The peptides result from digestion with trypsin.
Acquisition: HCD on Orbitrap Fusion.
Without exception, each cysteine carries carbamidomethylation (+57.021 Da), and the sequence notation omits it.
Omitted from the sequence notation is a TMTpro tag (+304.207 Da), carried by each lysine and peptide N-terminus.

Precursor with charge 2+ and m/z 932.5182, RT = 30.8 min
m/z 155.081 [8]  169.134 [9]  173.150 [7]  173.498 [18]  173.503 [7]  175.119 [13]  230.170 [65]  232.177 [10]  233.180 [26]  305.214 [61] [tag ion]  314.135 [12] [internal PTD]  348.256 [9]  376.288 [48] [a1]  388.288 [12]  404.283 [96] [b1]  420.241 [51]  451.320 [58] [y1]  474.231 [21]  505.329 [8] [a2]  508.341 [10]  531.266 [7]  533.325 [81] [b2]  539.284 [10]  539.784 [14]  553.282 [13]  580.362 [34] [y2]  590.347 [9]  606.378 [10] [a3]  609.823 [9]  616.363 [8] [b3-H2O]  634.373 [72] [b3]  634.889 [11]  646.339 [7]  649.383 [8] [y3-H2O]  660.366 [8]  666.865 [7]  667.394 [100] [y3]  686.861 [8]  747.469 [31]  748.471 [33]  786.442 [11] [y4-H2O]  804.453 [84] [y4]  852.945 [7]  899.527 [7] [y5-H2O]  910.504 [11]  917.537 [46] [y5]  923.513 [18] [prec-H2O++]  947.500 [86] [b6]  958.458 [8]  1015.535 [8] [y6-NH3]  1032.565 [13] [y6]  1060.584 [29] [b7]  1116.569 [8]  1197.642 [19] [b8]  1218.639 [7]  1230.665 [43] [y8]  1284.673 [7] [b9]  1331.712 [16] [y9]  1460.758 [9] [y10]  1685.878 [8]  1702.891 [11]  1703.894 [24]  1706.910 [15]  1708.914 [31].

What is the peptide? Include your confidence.
VETPTDIHSEK, probability 99%

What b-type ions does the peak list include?
b1, b2, b3, b6, b7, b8 and b9.